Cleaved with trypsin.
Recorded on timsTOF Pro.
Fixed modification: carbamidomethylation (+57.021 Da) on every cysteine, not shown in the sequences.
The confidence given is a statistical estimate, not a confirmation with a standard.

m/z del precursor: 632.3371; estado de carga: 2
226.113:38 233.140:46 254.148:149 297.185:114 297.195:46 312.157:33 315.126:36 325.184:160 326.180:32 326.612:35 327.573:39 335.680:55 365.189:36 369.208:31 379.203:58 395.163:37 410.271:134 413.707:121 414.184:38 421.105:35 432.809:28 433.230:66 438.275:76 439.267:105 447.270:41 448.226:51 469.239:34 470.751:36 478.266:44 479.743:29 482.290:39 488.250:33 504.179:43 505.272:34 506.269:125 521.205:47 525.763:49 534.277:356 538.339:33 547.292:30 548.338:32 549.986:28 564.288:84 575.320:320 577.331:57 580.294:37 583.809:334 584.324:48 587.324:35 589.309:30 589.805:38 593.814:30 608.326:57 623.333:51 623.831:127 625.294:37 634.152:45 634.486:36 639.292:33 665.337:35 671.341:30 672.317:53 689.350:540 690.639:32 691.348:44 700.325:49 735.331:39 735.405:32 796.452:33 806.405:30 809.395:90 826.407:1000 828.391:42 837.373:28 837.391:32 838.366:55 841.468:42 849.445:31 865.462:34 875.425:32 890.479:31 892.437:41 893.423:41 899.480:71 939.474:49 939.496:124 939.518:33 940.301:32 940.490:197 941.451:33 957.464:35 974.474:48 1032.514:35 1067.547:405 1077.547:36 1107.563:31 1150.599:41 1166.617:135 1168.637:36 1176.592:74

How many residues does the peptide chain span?
It contains 12 residues.

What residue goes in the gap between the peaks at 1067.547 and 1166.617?
Observed 99.070, residue mass 99.068, matched to valine (V).

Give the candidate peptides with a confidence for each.
PVGAIHNAESLR
How sure: almost certain, 99%
Competing matches: none

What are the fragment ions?
254.148 b3
315.126 internal NAE
325.184 b4
365.189 internal IHN
379.203 internal GAIH
413.707 y7++
525.763 y10-NH3++
534.277 y10++
575.320 b6
583.809 y11++
623.333 precursor-H2O++
623.831 precursor-NH3++
671.341 y6-H2O
672.317 y6-NH3
689.350 y6
826.407 y7
939.496 y8
1067.547 y10
1166.617 y11

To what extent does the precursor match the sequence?
The calculated m/z equals 632.3438; accordingly, the error equals -10.7 ppm.